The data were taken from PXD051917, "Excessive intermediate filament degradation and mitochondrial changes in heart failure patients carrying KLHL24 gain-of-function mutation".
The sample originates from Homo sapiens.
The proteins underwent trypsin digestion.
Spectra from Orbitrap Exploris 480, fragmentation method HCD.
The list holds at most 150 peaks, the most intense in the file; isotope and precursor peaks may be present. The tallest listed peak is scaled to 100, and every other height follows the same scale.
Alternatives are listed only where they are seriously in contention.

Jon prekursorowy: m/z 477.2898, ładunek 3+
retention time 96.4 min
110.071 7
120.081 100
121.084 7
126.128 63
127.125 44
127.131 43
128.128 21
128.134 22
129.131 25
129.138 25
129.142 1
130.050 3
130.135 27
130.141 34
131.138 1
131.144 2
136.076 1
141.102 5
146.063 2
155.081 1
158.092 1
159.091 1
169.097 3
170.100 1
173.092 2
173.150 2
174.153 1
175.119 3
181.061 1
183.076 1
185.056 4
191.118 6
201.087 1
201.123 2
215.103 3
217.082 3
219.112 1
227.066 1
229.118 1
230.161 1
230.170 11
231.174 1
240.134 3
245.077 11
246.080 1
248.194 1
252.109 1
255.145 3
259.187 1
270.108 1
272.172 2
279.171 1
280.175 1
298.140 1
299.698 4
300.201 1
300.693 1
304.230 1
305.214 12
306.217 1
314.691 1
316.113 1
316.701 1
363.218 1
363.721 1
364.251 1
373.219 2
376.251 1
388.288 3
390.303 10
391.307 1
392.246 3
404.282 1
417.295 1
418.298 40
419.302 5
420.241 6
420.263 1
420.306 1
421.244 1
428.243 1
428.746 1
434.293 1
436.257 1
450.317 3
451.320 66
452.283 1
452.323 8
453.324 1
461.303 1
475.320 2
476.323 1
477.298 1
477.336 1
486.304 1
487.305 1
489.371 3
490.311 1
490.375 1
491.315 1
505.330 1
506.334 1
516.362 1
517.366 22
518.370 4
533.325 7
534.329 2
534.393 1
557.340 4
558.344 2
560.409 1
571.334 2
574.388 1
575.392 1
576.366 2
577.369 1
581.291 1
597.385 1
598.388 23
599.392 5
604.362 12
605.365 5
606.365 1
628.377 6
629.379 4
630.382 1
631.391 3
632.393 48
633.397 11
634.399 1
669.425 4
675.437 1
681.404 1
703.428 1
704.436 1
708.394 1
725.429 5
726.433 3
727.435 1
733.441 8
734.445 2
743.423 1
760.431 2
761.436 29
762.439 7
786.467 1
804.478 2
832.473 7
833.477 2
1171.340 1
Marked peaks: 451.320 y_1+ +K[TMTpro] | 598.388 y_2+ +F | 299.698 y_2++ | 669.425 y_3+ +A | 418.298 b_1+ +[TMTpro]-L | 517.366 b_2+ +V | 632.393 b_3+ +D | 761.436 b_4+ +E | 832.473 b_5+ +A | 434.293 y_1-NH3+ | 743.423 b_4-H2O+ | 390.303 a_1+ | 489.371 a_2+ | 733.441 a_4+ | 804.478 a_5+ | 173.092 EA-CO internal | 183.076 EA-H2O internal | 191.118 AF-CO internal | 201.087 EA internal | 215.103 VD internal | 217.082 DE-CO internal | 219.112 AF internal | 227.066 DE-H2O internal | 245.077 DE internal | 316.113 DEA internal | 120.081 Imm-F | 305.214 cleaved tag | 126.128 reporter ion | 127.125 reporter ion | 127.131 reporter ion | 128.128 reporter ion | 128.134 reporter ion | 129.131 reporter ion | 129.138 reporter ion | 129.142 reporter ion | 130.135 reporter ion | 130.141 reporter ion | 131.138 reporter ion | 131.144 reporter ion | 121.084 Imm-F iso1 | 246.080 DE internal iso1 | 300.201 y_2++ iso1 | 306.217 cleaved tag iso1 | 391.307 a_1+ iso1 | 419.302 b_1+ iso1 | 420.306 b_1+ iso2 | 452.323 y_1+ iso1 | 453.324 y_1+ iso2 | 490.375 a_2+ iso1 | 518.370 b_2+ iso1 | 599.392 y_2+ iso1 | 633.397 b_3+ iso1 | 634.399 b_3+ iso2 | 734.445 a_4+ iso1 | 762.439 b_4+ iso1 | 833.477 b_5+ iso1
ID: [TMTpro]-LVDEAFK[TMTpro] (99%)
PTMs: a TMTpro tag on the N-terminus and a TMTpro tag on K7
Molecular formula: C54[13C]14H110N10[15N]4O18
Calculated mass: 1428.8474 Da
Error: +0.1 ppm
Bonds covered: 6 of 6
Neutral mass: 1428.848 Da